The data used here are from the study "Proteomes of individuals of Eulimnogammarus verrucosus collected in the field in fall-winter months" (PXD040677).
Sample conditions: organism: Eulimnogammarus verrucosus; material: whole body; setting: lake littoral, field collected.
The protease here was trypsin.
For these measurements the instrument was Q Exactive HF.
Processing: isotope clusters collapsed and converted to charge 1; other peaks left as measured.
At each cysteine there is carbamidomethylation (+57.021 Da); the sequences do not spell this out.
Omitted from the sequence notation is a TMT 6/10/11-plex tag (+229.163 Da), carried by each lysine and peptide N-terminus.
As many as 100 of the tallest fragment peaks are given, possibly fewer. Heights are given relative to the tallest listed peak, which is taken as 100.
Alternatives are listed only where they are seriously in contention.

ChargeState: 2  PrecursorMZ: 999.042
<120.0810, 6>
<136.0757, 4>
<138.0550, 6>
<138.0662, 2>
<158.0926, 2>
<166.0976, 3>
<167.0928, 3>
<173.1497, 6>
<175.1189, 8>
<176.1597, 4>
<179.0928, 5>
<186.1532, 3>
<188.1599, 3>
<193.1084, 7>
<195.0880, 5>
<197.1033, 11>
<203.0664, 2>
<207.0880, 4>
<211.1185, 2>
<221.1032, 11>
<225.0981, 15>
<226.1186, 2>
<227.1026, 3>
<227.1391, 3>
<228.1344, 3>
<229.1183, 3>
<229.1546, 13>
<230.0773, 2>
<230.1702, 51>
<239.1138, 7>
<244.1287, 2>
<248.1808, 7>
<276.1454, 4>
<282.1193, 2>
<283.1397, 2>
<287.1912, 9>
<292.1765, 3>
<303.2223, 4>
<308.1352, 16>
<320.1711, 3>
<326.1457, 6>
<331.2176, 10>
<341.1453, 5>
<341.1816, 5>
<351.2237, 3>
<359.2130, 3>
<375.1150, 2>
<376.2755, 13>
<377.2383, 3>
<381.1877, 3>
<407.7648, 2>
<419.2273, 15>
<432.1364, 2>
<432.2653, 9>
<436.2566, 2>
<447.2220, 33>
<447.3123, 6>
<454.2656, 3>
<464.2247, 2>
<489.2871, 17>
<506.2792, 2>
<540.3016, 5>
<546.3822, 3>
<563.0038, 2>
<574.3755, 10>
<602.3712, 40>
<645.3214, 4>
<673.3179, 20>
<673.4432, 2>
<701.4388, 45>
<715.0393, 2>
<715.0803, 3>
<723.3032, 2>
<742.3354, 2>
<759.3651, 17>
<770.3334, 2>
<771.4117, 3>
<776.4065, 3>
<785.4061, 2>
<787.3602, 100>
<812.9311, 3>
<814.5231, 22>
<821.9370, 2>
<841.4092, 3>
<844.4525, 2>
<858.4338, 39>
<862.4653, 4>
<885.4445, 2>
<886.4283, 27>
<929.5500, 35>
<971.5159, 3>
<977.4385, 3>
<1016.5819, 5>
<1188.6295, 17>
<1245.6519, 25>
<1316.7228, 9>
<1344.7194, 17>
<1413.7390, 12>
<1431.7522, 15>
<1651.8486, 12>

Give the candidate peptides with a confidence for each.
TTGIVLDSGDGVSHTVPI
Reliability: high
Not ruled out: nothing close

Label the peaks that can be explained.
230.1702 → whole tag
701.4388 → b5
602.3712 → b4
929.5500 → b7
1245.6519 → b11
814.5231 → b6
1188.6295 → b10
1344.7194 → b12
489.2871 → b3
308.1352 → internal SHT-H2O
1431.7522 → b13
229.1546 → y2
1651.8486 → b15-H2O
1413.7390 → b13-H2O
331.2176 → b1
574.3755 → a4
432.2653 → b2
1316.7228 → a12
326.1457 → internal SHT
1016.5819 → b8
303.2223 → a1
381.1877 → internal GVSH
226.1186 → internal GVS-H2O
673.4432 → a5
244.1287 → internal GVS
230.0773 → internal GDG
375.1150 → internal DSGD

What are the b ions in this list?
b1, b2, b3, b4, b5, b6, b7, b8, b10, b11, b12 and b13.

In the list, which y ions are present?
y2.

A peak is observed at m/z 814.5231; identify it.
It is b6 at m/z 814.5231: the first 6 residues (TTGIVL), charge 1+.